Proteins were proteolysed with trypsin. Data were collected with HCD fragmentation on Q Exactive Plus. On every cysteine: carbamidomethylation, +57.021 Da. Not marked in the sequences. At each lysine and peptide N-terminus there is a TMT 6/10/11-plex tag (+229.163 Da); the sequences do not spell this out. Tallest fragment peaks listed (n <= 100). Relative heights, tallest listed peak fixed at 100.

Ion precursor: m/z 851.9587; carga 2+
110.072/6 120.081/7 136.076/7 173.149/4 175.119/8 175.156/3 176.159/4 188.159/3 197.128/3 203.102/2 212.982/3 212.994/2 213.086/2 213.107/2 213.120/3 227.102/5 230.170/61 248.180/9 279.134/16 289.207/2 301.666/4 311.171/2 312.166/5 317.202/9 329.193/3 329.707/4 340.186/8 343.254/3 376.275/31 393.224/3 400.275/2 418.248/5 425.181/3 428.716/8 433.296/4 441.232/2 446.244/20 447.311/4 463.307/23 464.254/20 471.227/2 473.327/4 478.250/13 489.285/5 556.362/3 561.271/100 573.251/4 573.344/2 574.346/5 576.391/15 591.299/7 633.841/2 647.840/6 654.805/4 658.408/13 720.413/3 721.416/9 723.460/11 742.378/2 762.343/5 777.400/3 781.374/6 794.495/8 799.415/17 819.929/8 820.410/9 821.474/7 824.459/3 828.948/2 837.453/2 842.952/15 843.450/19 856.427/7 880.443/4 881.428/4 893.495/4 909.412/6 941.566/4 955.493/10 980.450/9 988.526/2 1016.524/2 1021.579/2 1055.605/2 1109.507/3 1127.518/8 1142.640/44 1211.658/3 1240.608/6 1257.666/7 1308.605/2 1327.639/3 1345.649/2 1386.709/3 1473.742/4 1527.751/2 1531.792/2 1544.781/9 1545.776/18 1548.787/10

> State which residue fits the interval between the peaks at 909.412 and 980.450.
Peak-to-peak difference 71.038; matches alanine (A), residue mass 71.037.

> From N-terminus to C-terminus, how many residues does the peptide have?
It contains 11 residues.

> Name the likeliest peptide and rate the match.
SEN(+0.98)SNFAFLSK, probability 99%

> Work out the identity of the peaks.
mz,ion
120.081,immonium F
230.170,tag ion
289.207,a1
317.202,b1
376.275,y1
418.248,a2
446.244,b2
463.307,y2
561.271,b3
576.391,y3
723.460,y4
762.343,b5
794.495,y5
842.952,parent-H2O 2+
843.450,parent-H2O 2+ 13C
909.412,b6
941.566,y6
980.450,b7
1055.605,y7
1109.507,b8-H2O
1127.518,b8
1142.640,y8
1240.608,b9
1257.666,y9
1327.639,b10
1386.709,y10

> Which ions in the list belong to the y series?
y1, y2, y3, y4, y5, y6, y7, y8, y9 and y10.

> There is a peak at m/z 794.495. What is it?
The peak at m/z 794.495 is y5: the last 5 residues (AFLSK), charge 1+.